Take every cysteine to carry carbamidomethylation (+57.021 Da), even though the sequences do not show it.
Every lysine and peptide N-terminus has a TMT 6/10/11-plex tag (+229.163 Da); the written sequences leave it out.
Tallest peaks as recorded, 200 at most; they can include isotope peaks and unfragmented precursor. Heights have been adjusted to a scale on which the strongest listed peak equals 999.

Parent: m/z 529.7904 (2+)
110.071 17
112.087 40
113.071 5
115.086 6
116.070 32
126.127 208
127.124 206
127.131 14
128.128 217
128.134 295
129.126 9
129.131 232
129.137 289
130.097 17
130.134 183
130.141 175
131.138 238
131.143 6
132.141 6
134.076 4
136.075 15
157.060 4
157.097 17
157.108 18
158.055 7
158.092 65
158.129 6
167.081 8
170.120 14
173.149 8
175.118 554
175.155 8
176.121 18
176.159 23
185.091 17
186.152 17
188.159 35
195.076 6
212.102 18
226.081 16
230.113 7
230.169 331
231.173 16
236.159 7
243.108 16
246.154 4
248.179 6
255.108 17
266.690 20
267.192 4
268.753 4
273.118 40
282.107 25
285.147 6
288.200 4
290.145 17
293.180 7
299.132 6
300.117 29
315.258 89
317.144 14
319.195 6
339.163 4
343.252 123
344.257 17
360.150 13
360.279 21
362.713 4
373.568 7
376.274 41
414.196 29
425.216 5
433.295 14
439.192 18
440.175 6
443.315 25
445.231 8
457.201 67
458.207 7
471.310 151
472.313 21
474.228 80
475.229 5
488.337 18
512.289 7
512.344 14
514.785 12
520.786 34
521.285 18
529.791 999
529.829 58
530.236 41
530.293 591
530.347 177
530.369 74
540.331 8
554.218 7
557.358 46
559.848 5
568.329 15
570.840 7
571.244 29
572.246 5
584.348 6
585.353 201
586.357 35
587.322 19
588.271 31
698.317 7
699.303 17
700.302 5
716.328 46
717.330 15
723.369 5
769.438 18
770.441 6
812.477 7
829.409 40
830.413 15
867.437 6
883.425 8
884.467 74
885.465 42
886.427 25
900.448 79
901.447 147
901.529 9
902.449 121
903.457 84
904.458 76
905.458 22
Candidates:
* LQNPSDR | 98%
PTMs: only the fixed ones | Chemical formula: C41[13C]4H76N13[15N]O15 | Error: -5.3 ppm | Intensity explained: 79% | Bond coverage: 5 of 6 | From protein: Vesicle-associated membrane protein-associated protein A (Vapa, Q9WV55) | Protein positions: 39-45 | Measured neutral mass: 1057.566 Da | Residues whose order the peaks leave open: P4-S5
Explained peaks:
mz,ion
112.09,R-NH3 immonium
126.13,reporter
127.12,reporter
127.13,reporter
128.13,reporter
128.13,reporter
129.13,reporter
129.13,reporter
129.14,reporter
130.13,reporter
130.14,reporter
131.14,reporter
131.14,reporter
132.14,reporter M+1
157.10,internal PS-CO
157.11,y1-H2O+
158.09,y1-NH3+
167.08,internal PS-H2O
175.12,y1+
176.12,y1+ M+1
185.09,internal PS
212.10,internal NP
230.17,cleaved tag
231.17,cleaved tag M+1
243.11,internal QN
273.12,y2-NH3+
282.11,internal PSD-H2O
290.15,y2+
299.13,internal NPS
300.12,internal PSD
315.26,a1+
343.25,b1+
344.26,b1+ M+1
360.15,y3-NH3+
443.32,a2+
457.20,y4-NH3+
458.21,y4-NH3+ M+1
471.31,b2+
472.31,b2+ M+1
474.23,y4+
475.23,y4+ M+1
520.79,prec-H2O++
521.29,prec-H2O++ M+1
529.79,prec++
530.29,prec++ M+1
557.36,a3+
568.33,b3-NH3+
571.24,y5-NH3+
572.25,y5-NH3+ M+1
585.35,b3+
586.36,b3+ M+1
588.27,y5+
698.32,y6-H2O+
699.30,y6-NH3+
700.30,y6-NH3+ M+1
716.33,y6+
717.33,y6+ M+1
769.44,b5+
770.44,b5+ M+1
867.44,b6-NH3+
884.47,b6+
885.47,b6+ M+1

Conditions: The biological source of the sample is Mus musculus. Sample conditions: material: CD4+ T cell blasts; extract: streptavidin affinity purification; mixed: p110δ-AviTag vs control pull-down, unstimulated vs TCR-stimulated. Digestion: trypsin. Instrument: Q Exactive Plus (fragmentation by HCD).